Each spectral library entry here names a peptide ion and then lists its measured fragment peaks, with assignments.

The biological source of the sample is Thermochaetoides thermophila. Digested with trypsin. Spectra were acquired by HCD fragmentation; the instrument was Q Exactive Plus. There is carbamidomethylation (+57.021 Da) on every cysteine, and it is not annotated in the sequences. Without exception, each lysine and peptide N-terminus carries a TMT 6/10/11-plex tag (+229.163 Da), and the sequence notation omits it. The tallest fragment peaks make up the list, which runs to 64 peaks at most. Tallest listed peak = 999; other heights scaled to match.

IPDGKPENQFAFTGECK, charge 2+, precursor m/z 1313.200
170.124 (95)  173.463 (518)  173.472 (579)  175.297 (90)  230.169 (999)[whole tag]  248.181 (102)
248.244 (103)  277.520 (94)  289.580 (91)  298.607 (115)  315.258 (339)[a1]  343.253 (490)[b1]
370.707 (139)  377.718 (98)  396.928 (117)  396.984 (109)  442.791 (98)  442.913 (92)
517.235 (102)  536.303 (127)[y2]  555.331 (483)[b3]  565.844 (94)  587.331 (99)  615.935 (112)
627.365 (187)[internal PDGK]  647.270 (92)  660.078 (103)  693.576 (98)  722.369 (278)[y4]  747.263 (117)
775.232 (97)  823.411 (158)[y5]  878.190 (96)  902.656 (103)  936.501 (101)  941.620 (161)[a5]
956.247 (104)  969.492 (95)  969.611 (256)[b5]  970.486 (164)[y6]  970.614 (269)[b5 iso1]  973.713 (93)
992.406 (93)  993.691 (116)  1018.906 (92)  1036.032 (187)[y14++]  1036.534 (464)[b15-H2O++]  1041.523 (149)[y7]
1042.524 (194)[y7 iso1]  1055.505 (109)  1142.078 (102)[y16++]  1142.575 (842)  1178.643 (98)  1189.594 (97)
1214.681 (96)  1304.707 (143)  1305.185 (316)  1380.616 (94)  1417.453 (109)  1657.790 (270)
1679.989 (101)  1803.851 (91)  1931.672 (277)  1946.150 (99)
ID confidence: 0.99

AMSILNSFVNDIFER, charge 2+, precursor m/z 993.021
110.335 (124)  110.340 (76)  110.391 (130)  110.395 (88)  110.446 (88)  110.450 (91)
120.080 (147)[Imm-F]  173.465 (999)  173.474 (125)  175.118 (501)[y1]  230.169 (671)[whole tag]  248.180 (117)
273.211 (271)[a1]  301.188 (85)  301.206 (704)[b1]  376.274 (159)  404.251 (174)[a2]  432.247 (376)[b2]
434.203 (146)[y3-NH3]  451.228 (116)[y3]  491.283 (208)[a3]  501.264 (93)[b3-H2O]  519.279 (730)[b3]  564.312 (916)[y4]
604.367 (262)[a4]  614.352 (82)[b4-H2O]  632.362 (631)[b4]  679.338 (135)[y5]  745.447 (552)[b5]  793.378 (131)[y6]
859.490 (399)[b6]  892.449 (140)[y7]  916.953 (76)  928.503 (84)[b7-H2O]  946.525 (285)[b7]  984.013 (175)[p-H2O++]
984.511 (534)[p-NH3++]  985.116 (78)  1040.516 (103)  1075.578 (141)[b8-H2O]  1093.586 (199)[b8]  1126.543 (274)[y9]
1192.658 (103)[b9]  1193.656 (120)[b9 iso1]  1224.560 (133)  1240.596 (475)[y10]  1336.644 (83)[y11-NH3]  1353.673 (437)[y11]
1404.704 (76)[b11-NH3]  1421.729 (395)[b11]  1466.759 (112)[y12]  1467.769 (194)[y12 iso1]  1553.787 (198)[y13]  1554.792 (229)[y13 iso1]
1606.103 (77)  1684.830 (165)[y14]  1686.832 (116)  1827.902 (115)  1829.906 (153)  1830.908 (203)
1835.751 (80)  1931.594 (154)  1964.608 (75)  1968.435 (80)
ID confidence: 0.99